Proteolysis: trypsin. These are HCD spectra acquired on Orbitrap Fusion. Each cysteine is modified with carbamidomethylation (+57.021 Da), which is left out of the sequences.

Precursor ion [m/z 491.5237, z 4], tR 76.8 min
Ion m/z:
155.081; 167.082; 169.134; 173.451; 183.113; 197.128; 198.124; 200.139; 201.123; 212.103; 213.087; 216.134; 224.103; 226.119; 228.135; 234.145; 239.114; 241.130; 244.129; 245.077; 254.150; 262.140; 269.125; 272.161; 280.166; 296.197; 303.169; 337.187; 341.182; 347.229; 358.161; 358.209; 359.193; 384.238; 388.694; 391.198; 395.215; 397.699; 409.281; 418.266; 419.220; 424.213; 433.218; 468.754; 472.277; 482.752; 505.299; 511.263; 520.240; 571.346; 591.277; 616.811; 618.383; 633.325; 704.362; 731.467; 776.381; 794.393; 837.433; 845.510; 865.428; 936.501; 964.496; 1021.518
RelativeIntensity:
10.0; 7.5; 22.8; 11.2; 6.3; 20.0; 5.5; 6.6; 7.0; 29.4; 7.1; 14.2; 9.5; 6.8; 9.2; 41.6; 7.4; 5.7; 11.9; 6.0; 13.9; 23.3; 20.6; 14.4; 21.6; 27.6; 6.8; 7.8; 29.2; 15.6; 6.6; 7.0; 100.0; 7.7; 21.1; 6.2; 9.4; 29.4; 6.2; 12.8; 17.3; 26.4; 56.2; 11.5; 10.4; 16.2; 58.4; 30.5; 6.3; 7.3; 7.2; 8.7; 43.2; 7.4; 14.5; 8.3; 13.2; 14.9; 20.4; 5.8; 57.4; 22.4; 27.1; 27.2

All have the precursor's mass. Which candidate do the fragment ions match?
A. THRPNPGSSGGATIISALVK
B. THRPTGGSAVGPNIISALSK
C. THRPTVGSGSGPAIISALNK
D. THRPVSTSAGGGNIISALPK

B, i.e. THRPTGGSAVGPNIISALSK.

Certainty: 99%
Ion assignments: 155.08 is int GP, 200.14 is int NI-CO, 201.12 is y4-NH3^2+, 212.10 is int PN, 216.13 is y2-H2O, 228.14 is int NI, 234.15 is y2, 239.11 is b2, 254.15 is int VGP, 269.13 is int GPN, 272.16 is int ISA, 347.23 is y3, 359.19 is int SALS, 388.69 is b8-H2O^2+, 395.22 is b3, 397.70 is b8^2+, 418.27 is y4, 424.21 is b9-H2O^2+, 433.22 is b9^2+, 482.75 is b10^2+, 505.30 is y5, 511.26 is b11^2+, 616.81 is b13^2+, 618.38 is y6, 731.47 is y7, 776.38 is b8-H2O, 794.39 is b8, 837.43 is a9, 845.51 is y8, 865.43 is b9, 936.50 is a10, 964.50 is b10, 1021.52 is b11